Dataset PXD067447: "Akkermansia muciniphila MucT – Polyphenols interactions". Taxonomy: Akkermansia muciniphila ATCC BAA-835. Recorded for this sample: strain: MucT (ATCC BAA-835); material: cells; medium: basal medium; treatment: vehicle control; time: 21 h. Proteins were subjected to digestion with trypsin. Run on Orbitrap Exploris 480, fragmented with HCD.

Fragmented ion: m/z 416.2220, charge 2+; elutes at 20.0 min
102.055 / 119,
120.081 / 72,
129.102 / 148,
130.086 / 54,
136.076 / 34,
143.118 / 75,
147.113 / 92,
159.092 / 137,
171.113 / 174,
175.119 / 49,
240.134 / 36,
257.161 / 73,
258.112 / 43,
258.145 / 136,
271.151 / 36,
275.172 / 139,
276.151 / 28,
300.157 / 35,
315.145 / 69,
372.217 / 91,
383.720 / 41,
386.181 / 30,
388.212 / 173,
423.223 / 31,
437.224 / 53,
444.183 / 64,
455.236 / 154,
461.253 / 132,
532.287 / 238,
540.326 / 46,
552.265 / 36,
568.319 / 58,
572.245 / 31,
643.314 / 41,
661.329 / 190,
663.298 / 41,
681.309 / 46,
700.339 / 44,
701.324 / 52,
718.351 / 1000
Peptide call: LGEAWQK - 99%
Elemental formula: C38H58N10O11
Cleavages seen: 6 of 6
Source protein: Uncharacterized protein (Amuc_0513, B2UNY1)
Position in protein: 583-589
Taxon: Akkermansia muciniphila
Observed mass: 830.429 Da
Cleavage: one end was not made by the enzyme
Residues the ladder does not order: none
Identified fragments: 102.055 -> imm. E | 129.102 -> y1-H2O | 130.086 -> y1-NH3 | 143.118 -> a2 | 147.113 -> y1 | 159.092 -> imm. W | 171.113 -> b2 | 257.161 -> y2-H2O | 258.145 -> y2-NH3 | 275.172 -> y2 | 300.157 -> b3 | 315.145 -> internal-WQ | 386.181 -> internal-AWQ | 461.253 -> y3 | 532.287 -> y4 | 643.314 -> y5-H2O | 661.329 -> y5 | 700.339 -> y6-H2O | 701.324 -> y6-NH3 | 718.351 -> y6